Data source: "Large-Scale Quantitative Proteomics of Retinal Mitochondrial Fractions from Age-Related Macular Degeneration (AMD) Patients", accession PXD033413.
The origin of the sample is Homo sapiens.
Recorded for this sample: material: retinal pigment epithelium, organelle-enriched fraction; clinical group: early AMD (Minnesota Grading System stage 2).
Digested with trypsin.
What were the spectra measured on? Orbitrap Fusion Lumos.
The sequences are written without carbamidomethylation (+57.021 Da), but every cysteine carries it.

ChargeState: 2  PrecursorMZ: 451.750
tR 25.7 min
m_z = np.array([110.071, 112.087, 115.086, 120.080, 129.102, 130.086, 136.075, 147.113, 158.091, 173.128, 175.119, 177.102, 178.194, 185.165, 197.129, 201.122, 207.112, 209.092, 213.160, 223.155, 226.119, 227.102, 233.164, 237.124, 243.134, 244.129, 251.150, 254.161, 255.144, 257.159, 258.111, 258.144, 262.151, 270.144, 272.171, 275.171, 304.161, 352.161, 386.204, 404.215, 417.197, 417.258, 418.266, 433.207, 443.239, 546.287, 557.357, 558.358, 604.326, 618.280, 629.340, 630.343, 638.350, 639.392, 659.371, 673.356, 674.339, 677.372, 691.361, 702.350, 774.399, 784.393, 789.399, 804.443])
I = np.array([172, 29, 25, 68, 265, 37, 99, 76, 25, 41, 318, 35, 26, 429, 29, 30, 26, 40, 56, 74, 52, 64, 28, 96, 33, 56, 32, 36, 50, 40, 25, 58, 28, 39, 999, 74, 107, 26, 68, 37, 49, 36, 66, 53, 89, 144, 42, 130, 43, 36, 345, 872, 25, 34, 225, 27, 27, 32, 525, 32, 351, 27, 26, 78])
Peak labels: {"immonium R-NH3": 112.087, "y1-NH3": 158.091, "y1": 175.119, "b2-H2O": 226.119, "b2-NH3": 227.102, "b2": 244.129, "y2": 304.161, "y3": 433.207, "p-NH3^2+": 443.239, "y4": 546.287, "y5": 659.371, "y6": 774.399}
Top hit: KDILEER
Est. probability: 99%
Modifications: none; Calculated monoisotopic mass: 901.4869 Da; Bonds covered: 6 of 6; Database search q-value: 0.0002; Measured neutral mass: 901.485 Da; Residues the ladder does not order: none
Probable co-eluting peptide: VISSIEQK, charge 2, m/z 452.26; its peaks: y1 147.113, b2 213.160, y2 275.171, y3 404.215, y5 604.326, y6 691.361, y7 804.443